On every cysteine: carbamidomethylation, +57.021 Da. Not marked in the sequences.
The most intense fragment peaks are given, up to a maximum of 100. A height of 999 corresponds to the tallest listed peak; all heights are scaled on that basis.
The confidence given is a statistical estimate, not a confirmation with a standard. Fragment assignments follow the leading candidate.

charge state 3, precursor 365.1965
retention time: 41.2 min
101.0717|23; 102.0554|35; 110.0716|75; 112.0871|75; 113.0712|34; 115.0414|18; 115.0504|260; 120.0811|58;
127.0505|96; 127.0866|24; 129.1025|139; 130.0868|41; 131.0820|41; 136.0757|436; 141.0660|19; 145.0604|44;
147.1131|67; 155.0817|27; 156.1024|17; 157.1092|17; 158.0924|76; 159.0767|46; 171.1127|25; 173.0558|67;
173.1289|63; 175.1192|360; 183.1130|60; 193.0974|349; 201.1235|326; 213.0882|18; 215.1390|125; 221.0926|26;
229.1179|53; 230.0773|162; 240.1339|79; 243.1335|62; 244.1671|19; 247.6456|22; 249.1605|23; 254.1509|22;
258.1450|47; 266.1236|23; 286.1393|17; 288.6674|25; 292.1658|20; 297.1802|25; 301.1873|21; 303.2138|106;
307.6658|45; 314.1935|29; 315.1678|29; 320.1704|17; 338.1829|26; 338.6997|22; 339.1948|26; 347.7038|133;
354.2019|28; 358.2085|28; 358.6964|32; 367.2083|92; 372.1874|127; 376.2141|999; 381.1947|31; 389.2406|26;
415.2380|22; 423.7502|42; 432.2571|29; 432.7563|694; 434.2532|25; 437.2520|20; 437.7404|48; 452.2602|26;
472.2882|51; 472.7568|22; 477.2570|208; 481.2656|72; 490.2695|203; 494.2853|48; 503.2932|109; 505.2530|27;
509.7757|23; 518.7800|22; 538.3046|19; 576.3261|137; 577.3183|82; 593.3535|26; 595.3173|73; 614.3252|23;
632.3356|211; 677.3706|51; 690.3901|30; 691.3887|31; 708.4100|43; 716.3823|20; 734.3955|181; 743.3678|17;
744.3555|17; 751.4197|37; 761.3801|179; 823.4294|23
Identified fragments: 175.1192 y1 +R, 494.2853 y3 +YR, 247.6456 y3^2+, 593.3535 y4 +V, 297.1802 y4^2+, 347.7038 y5^2+ +T, 751.4197 y6 +G, 376.2141 y6^2+, 432.7563 y7^2+ +L, 490.2695 y8^2+ +D, 518.7800 y9^2+ +G, 115.0504 b2 +GG, 230.0773 b3 +D, 157.1092 y1-H2O, 158.0924 y1-NH3, 314.1935 y2-NH3, 477.2570 y3-NH3, 576.3261 y4-NH3, 288.6674 y4-NH3^2+, 677.3706 y5-NH3, 338.6997 y5-H2O^2+, 734.3955 y6-NH3, 367.2083 y6-H2O^2+, 423.7502 y7-H2O^2+, 481.2656 y8-H2O^2+, 509.7757 y9-H2O^2+, 131.0820 internal-GT-CO, 141.0660 internal-GT-H2O, 145.0604 internal-GD-CO, 159.0767 internal-GT, 171.1127 internal-LG, 173.0558 internal-GD, 173.1289 internal-TV-CO, 183.1130 internal-TV-H2O, 201.1235 internal-TV, 229.1179 internal-DL, 240.1339 internal-GTV-H2O, 258.1450 internal-GTV, 286.1393 internal-GDL, 320.1704 internal-YR, 112.0871 immonium R-NH3, 136.0757 immonium Y
Best match: GGDLGTVYRR
Conf.: very high
Not ruled out: n/a
Elemental formula: C46H76N16O15
Monoisotopic mass: 1092.5676 Da
Error: +0.1 ppm
Share of listed intensity explained: 64%
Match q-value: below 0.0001
Precursor neutral mass: 1092.568 Da
Order taken from the database: Y8-R9

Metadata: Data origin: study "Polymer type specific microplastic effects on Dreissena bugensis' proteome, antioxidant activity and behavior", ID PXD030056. The sample was sourced from Dreissena rostriformis bugensis. Conditions of this sample: material: digestive gland. Digestion: trypsin. The mass spectrometer was Q Exactive HF-X.